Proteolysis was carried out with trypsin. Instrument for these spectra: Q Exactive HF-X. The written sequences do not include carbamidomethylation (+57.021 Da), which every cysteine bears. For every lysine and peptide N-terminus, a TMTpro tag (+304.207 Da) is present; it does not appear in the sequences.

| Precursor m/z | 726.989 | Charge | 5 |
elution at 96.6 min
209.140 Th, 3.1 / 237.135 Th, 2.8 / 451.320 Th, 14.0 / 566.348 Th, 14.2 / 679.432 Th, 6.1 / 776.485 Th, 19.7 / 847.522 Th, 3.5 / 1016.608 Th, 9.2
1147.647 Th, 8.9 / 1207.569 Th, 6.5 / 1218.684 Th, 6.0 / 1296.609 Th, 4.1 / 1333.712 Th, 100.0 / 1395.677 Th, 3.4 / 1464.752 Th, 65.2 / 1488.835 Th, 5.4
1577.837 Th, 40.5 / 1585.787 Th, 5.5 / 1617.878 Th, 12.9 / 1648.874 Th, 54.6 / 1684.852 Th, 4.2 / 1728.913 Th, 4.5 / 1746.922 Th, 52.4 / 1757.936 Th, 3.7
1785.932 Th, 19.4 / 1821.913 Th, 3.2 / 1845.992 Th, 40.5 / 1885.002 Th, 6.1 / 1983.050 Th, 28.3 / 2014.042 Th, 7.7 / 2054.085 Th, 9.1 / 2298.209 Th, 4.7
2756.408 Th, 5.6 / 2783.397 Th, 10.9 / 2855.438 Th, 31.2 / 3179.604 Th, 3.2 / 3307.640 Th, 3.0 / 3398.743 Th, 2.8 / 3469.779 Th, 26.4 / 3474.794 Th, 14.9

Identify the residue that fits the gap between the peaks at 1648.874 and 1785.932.
It works out to 137.058, which fits histidine (H) (residue mass 137.059).

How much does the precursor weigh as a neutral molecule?
That works out to 3629.909 Da: (m/z − 1.00728) × 5.

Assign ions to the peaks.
[(451.320, "y_1 +K"), (566.348, "y_2 +D"), (679.432, "y_3 +L"), (776.485, "y_4 +P"), (847.522, "y_5 +A"), (1488.835, "y_11"), (1617.878, "y_12 +E"), (1746.922, "y_13 +E"), (1845.992, "y_14 +V"), (1983.050, "y_15 +H"), (2054.085, "y_16 +A"), (2298.209, "y_18 +ML"), (1016.608, "b_6"), (1147.647, "b_7 +M"), (1218.684, "b_8 +A"), (1333.712, "b_9 +D"), (1464.752, "b_10 +M"), (1577.837, "b_11 +L"), (1648.874, "b_12 +A"), (1785.932, "b_13 +H"), (1885.002, "b_14 +V"), (2014.042, "b_15 +E"), (2855.438, "b_23"), (1728.913, "y_13-H2O"), (1757.936, "a_13"), (209.140, "int(HV-CO)"), (237.135, "int(HV)")]

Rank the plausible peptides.
RLEEALMADMLAHVEELARDGEAPLDK (99%)

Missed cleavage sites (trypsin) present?
Total missed: 2 (after R1 and R19).

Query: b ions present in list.
b6, b7, b8, b9, b10, b11, b12, b13, b14, b15 and b23.

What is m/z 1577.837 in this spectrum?
That's b_11 at m/z 1577.837, in other words the first 11 residues (RLEEALMADML), charge 1+.